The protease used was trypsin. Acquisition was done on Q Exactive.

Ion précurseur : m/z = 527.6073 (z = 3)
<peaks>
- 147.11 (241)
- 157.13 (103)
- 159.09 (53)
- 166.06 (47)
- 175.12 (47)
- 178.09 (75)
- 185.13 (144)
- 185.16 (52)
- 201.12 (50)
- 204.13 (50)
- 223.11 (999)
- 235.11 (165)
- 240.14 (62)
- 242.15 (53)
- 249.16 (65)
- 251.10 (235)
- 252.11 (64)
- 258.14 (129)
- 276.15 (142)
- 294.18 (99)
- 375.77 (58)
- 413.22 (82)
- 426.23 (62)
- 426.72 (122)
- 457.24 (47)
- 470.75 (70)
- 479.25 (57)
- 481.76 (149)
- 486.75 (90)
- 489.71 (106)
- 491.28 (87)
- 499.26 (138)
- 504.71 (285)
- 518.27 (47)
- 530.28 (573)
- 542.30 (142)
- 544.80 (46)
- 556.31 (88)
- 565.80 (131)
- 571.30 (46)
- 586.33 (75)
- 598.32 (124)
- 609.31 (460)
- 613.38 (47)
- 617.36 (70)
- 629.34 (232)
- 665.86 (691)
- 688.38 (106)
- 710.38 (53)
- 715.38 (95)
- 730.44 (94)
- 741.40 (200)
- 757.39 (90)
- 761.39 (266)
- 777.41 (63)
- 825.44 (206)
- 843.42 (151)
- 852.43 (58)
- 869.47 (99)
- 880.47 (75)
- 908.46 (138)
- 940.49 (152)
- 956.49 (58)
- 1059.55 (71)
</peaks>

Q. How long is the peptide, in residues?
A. It contains 14 residues.

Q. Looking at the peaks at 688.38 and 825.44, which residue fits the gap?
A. Gap: 137.06 | Match: histidine (H) | Residue mass: 137.06

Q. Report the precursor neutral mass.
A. With 1.00728 as the proton mass, (m/z − 1.00728) × 3 = 1579.800 Da.

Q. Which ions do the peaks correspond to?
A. 147.11 -> y1; 276.15 -> y2; 617.36 -> y5; 688.38 -> y6; 825.44 -> y7; 413.22 -> y7²⁺; 481.76 -> y8²⁺; 1059.55 -> y9; 530.28 -> y9²⁺; 565.80 -> y10²⁺; 609.31 -> y11²⁺; 665.86 -> y12²⁺; 251.10 -> b2; 258.14 -> y2-H2O; 223.11 -> a2; 201.12 -> internal LS

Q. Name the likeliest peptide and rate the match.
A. SYLSAPHHAELVEK
Assignment confidence: confident

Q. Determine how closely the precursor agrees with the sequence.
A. The deviation from the calculated m/z of 527.6071 is +0.4 ppm.

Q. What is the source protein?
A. MA3 DOMAIN-CONTAINING TRANSLATION REGULATORY FACTOR 1 (MRF1, Q94BR1), residues 261 to 274 (not unique: other genes encoding it, 1).

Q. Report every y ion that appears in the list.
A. y1, y2, y5, y6, y7, y8, y9, y10, y11 and y12.

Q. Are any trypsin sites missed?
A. No site was missed.